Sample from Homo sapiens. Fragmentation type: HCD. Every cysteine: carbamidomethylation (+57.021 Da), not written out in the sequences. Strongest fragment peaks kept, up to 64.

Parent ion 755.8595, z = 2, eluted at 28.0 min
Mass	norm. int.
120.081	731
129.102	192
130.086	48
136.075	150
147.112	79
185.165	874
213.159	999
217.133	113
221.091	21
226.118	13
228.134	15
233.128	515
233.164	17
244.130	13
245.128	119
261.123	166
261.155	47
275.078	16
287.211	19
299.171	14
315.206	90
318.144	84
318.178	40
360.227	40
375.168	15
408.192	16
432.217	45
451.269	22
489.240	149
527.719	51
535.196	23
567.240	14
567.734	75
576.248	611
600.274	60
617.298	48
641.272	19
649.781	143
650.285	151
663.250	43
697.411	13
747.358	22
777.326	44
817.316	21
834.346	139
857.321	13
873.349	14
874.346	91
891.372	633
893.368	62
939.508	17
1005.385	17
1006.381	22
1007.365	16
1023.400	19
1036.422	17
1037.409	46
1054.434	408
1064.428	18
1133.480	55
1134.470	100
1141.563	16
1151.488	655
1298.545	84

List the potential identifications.
1) VLFPYGGCQGNGNK [99%]

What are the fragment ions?
| m/z | ion |
|---|---|
| 213.16 | b2+ |
| 185.17 | a2+ |
| 120.08 | imm. F |
| 1151.49 | y11+ |
| 891.37 | y9+ |
| 576.25 | y11++ |
| 233.13 | internal-PY-CO |
| 1054.43 | y10+ |
| 129.10 | y1-H2O+ |
| 261.12 | internal-PY |
| 650.29 | y12++ iso1 |
| 136.08 | imm. Y |
| 489.24 | y5+ |
| 649.78 | y12++ |
| 834.35 | y8+ |
| 245.13 | internal-FP |
| 217.13 | internal-FP-CO |
| 1134.47 | y11-NH3+ |
| 874.35 | y9-NH3+ |
| 318.14 | internal-PYG |
| 1298.55 | y12+ |
| 147.11 | y1+ |
| 567.73 | y11-NH3++ |
| 600.27 | y6-NH3+ |
| 527.72 | y10++ |
| 130.09 | y1-NH3+ |
| 617.30 | y6+ |
| 261.16 | y2+ |
| 1037.41 | y10-NH3+ |
| 432.22 | y4+ |
| 777.33 | y7+ |
| 663.25 | internal-PYGGCQ |
| 318.18 | y3+ |
| 360.23 | b3+ |
| 535.20 | internal-PYGGC |
| 817.32 | y8-NH3+ |
| 221.09 | internal-YG |
| 641.27 | y12-NH3++ |
| 408.19 | internal-FPY |
| 275.08 | internal-GGC |
| 375.17 | internal-PYGG |
| 244.13 | y2-NH3+ |

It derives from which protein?
Protein AMBP (AMBP, P02760), residues 313 to 326.